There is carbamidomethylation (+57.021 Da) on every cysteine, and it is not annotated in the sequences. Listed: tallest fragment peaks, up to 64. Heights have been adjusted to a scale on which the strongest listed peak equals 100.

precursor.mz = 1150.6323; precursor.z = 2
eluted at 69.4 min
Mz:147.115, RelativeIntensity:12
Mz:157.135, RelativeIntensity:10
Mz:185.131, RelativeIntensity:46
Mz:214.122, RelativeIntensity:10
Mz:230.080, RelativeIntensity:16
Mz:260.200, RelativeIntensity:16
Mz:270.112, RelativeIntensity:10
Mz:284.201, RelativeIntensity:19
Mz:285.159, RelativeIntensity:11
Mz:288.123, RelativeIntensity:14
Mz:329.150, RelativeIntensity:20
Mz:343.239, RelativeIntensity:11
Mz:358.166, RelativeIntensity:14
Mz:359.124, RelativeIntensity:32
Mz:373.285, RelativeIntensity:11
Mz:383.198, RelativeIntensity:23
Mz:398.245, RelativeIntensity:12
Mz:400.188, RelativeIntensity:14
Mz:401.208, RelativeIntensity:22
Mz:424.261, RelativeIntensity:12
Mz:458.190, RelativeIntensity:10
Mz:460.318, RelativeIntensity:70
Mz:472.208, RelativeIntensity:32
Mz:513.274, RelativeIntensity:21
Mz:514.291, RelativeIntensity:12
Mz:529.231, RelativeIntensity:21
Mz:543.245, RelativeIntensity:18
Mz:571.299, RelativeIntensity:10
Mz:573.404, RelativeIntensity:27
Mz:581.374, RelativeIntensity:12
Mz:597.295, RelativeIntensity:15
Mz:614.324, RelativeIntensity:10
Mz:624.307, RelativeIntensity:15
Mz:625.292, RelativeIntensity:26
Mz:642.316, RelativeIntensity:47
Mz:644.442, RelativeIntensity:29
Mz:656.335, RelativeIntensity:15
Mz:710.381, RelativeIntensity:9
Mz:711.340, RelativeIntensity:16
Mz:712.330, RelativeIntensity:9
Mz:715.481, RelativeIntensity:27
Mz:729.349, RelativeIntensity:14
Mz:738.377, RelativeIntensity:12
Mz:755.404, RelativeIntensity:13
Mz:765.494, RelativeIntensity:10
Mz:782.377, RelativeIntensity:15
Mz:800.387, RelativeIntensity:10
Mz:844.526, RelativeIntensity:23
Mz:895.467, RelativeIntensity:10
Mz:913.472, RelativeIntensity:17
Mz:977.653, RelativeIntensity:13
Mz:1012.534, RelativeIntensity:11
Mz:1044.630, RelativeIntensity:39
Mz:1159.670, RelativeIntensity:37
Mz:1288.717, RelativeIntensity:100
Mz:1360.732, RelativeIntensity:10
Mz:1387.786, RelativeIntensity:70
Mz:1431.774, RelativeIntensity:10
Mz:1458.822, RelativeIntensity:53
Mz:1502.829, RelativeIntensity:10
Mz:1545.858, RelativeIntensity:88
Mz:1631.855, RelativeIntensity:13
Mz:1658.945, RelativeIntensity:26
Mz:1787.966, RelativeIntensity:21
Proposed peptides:
  IAVNDELSAVEDSLEAAISLIK | 99%
Chemical formula: C100H170N24O37
Theoretical neutral mass: 2299.2159 Da
Share of listed intensity explained: 73%
Bond coverage: 18 of 21
Protein match: Ribosomal RNA small subunit methyltransferase H (rsmH, A0AAW9KAJ0)
Stretches of unproven order: I1-A2, D12-L14
Peak labels:
  147.115 y1
  260.200 y2
  373.285 y3
  460.318 y4
  573.404 y5
  644.442 y6
  715.481 y7
  844.526 y8
  1159.670 y11
  1288.717 y12
  1387.786 y13
  1458.822 y14
  1545.858 y15
  1658.945 y16
  185.131 b2
  284.201 b3
  398.245 b4
  513.274 b5
  642.316 b6
  755.404 b7
  913.472 b9
  1012.534 b10
  624.307 b6-H2O
  625.292 b6-NH3
  738.377 b7-NH3
  895.467 b9-H2O
  157.135 a2
  614.324 a6
  214.122 internal-VN
  230.080 internal-ND
  285.159 internal-AVN
  329.150 internal-VND
  358.166 internal-DEL
  359.124 internal-NDE
  400.188 internal-AVND
  401.208 internal-ELSA
  472.208 internal-NDEL

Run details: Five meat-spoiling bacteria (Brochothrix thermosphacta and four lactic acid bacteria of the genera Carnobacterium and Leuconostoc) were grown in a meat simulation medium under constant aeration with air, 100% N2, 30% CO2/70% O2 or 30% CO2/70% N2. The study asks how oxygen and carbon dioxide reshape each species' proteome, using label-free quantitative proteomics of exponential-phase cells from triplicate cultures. The sample: material: bacterial cells; medium: meat simulation medium; time: exponential growth phase. The proteins underwent trypsin digestion. Instrument: Q Exactive HF-X, HCD.